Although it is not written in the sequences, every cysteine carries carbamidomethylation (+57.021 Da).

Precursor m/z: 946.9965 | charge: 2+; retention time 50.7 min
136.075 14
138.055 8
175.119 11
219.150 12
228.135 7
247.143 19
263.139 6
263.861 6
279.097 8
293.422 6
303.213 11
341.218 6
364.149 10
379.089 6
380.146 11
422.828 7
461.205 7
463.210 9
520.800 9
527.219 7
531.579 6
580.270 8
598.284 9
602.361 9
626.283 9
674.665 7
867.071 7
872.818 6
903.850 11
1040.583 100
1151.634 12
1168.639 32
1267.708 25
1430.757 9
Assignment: VFTDYVQPNVQVAEKR
Reliability: 99%
Molecular formula: C85H133N23O26; Monoisotopic mass: 1891.9792 Da; Bond coverage: 7 of 15; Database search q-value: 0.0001; Measured neutral mass: 1891.978 Da; Stretches of unproven order: V1-F2, T3-Y5, P8-Q11, V12-E14
Marked peaks:
136.075  Y immonium
175.119  y1
219.150  a2
228.135  internal VQ
247.143  b2
263.139  internal YV
279.097  internal DY
303.213  y2
364.149  internal FTD
380.146  internal TDY
598.284  a5
602.361  y5
626.283  b5
1040.583  y9
1168.639  y10
1267.708  y11

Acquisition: Enzymatic digestion was performed using trypsin. Setup: Q Exactive, HCD.